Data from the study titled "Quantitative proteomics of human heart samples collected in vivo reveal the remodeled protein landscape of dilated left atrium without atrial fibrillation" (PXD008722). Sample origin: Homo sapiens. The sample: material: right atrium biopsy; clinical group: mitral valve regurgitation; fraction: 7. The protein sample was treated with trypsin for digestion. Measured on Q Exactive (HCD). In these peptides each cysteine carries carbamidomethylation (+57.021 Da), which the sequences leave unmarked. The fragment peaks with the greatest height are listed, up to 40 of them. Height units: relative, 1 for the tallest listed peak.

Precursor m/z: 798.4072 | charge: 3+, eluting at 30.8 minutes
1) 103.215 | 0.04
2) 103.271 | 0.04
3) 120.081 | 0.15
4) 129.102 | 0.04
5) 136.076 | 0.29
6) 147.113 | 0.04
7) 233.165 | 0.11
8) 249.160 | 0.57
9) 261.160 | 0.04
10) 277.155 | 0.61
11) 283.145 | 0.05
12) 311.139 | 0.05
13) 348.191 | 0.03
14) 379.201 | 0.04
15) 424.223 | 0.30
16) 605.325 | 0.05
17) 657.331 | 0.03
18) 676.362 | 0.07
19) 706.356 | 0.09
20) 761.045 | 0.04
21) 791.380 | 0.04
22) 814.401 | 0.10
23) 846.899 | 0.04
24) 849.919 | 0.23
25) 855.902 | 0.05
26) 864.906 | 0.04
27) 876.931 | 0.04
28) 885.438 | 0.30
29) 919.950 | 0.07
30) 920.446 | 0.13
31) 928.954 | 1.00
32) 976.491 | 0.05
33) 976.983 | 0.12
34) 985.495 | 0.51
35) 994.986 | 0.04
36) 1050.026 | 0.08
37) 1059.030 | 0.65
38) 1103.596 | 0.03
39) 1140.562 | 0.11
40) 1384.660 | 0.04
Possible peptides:
1. LYFLSAASRPLCSGGHASNKEK [0.99]
Chemical formula: C104H165N31O32S
Mass error: +1.7 ppm
Backbone bonds with an ion: 11 of 21
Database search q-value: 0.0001
Protein match: Ryanodine receptor 2 (RYR2, Q92736)
Protein's organism: Homo sapiens
Residues the ladder does not order: S8-R9, P10-H16, S18-E21
Peak labels: 147.113 (y1) | 605.325 (y5) | 676.362 (y6) | 1384.660 (y13) | 814.401 (y15^2+) | 849.919 (y16^2+) | 885.438 (y17^2+) | 928.954 (y18^2+) | 985.495 (y19^2+) | 657.331 (y19^3+) | 1059.030 (y20^2+) | 706.356 (y20^3+) | 1140.562 (y21^2+) | 277.155 (b2) | 424.223 (b3) | 129.102 (y1-18) | 876.931 (y17-17^2+) | 919.950 (y18-18^2+) | 920.446 (y18-17^2+) | 976.491 (y19-18^2+) | 976.983 (y19-17^2+) | 1050.026 (y20-18^2+) | 249.160 (a2) | 233.165 (internal-FL-28) | 261.160 (internal-FL) | 283.145 (internal-YF-28) | 311.139 (internal-YF) | 348.191 (internal-FLS) | 120.081 (Imm-F) | 136.076 (Imm-Y)